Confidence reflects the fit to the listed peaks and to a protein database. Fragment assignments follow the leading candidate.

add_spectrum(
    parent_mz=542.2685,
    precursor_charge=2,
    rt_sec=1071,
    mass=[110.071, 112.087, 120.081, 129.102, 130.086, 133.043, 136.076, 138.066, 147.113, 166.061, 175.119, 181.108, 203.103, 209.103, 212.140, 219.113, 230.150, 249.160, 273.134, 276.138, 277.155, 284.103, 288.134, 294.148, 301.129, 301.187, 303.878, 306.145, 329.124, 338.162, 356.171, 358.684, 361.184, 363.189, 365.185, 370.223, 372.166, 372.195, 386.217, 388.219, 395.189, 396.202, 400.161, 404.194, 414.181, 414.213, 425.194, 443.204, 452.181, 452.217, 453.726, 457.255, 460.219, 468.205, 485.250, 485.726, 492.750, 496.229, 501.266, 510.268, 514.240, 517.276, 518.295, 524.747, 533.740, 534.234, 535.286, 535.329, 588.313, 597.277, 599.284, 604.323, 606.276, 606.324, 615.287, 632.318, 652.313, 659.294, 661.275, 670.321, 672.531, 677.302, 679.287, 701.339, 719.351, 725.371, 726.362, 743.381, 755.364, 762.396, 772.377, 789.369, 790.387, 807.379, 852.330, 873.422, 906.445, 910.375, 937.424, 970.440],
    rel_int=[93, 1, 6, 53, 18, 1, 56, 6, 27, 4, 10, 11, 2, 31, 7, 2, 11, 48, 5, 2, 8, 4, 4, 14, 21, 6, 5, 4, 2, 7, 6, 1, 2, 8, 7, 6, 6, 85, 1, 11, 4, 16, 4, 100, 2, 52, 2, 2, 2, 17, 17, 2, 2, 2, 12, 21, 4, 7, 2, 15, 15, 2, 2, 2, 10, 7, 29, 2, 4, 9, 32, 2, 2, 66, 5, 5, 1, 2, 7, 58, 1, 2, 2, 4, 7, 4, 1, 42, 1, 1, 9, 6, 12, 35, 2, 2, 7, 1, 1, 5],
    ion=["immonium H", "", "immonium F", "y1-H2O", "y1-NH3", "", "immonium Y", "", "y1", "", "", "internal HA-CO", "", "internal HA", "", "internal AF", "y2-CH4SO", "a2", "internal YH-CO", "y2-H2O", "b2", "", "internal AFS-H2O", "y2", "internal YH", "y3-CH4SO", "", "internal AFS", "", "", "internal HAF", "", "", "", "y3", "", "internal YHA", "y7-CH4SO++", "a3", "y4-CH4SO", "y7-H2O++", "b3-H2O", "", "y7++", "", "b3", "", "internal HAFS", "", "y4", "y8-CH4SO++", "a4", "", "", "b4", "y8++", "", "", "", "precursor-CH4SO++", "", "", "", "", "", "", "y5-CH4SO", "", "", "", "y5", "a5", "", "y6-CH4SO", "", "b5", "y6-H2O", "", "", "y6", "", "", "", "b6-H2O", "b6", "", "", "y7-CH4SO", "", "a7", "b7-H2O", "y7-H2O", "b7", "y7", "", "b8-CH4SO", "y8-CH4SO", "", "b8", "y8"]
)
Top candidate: LYHAFSAM[Oxidation]K 99%
Chemical formula: C50H74N12O13S; Backbone bonds with an ion: 8 of 8; Organism: Homo sapiens; Order not shown by the fragments: none

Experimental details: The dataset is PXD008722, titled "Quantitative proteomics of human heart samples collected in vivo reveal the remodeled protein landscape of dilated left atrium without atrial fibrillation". The biological material was derived from Homo sapiens. Recorded for this sample: material: right atrium biopsy; clinical group: mitral valve regurgitation; fraction: 5. Digestion of the proteins employed trypsin. Instrument: Q Exactive (fragmentation by HCD).